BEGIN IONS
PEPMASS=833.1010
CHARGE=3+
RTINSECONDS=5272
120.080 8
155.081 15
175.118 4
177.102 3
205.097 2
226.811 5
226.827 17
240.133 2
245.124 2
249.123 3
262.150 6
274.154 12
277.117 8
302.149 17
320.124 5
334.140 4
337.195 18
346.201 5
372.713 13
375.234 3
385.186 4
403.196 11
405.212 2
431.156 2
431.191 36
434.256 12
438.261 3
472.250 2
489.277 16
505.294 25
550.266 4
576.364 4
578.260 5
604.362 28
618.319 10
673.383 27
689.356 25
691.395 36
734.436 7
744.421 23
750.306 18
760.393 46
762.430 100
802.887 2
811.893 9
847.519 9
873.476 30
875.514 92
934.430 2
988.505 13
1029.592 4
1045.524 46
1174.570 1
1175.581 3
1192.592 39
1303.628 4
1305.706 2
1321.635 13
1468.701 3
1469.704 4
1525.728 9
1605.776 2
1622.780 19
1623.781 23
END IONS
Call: [TMTpro]-EAVSALPGFEFGDIAAENLSR
P(correct): 99%
Modifications: a TMTpro tag on the N-terminus
Elemental formula: C105[13C]7H174N26[15N]2O36
Monoisotopic mass: 2496.2821 Da
Error: -0.4 ppm
Matched intensity: 87%
Cleavages seen: 20 of 20
Measured neutral mass: 2496.281 Da
Peak labels:
  762.430 b5+
  875.514 b6+
  760.393 y7+
  1045.524 y10+
  1192.592 y11+
  691.395 b4+
  431.191 internal PGFE
  873.476 y8+
  604.362 b3+
  673.383 b4-H2O+
  689.356 y6+
  505.294 b2+
  744.421 b5-H2O+
  1623.781 y15+ 13C
  1622.780 y15+
  302.149 internal PGF
  489.277 y4+
  155.081 internal PG
  988.505 y9+
  1321.635 y12+
  434.256 b1+
  618.319 y5+
  1525.728 y14+
  811.893 y15++
  847.519 a6+
  120.080 immonium F
  277.117 internal FE
  734.436 a5+
  262.150 y2+
  578.260 internal PGFEF
  320.124 internal FGD
  1029.592 b8+
  175.118 y1+
  576.364 a3+
  334.140 internal GFE
  1469.704 y13+ 13C
  1303.628 y12-H2O+
  1468.701 y13+
  375.234 y3+
  177.102 internal GF-CO
  249.123 internal FE-CO
  802.887 y15-H2O++
  472.250 y4-NH3+
  1305.706 b10+
  245.124 y2-NH3+
  205.097 internal GF

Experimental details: The peptides result from digestion with trypsin. Instrument: Orbitrap Fusion Lumos.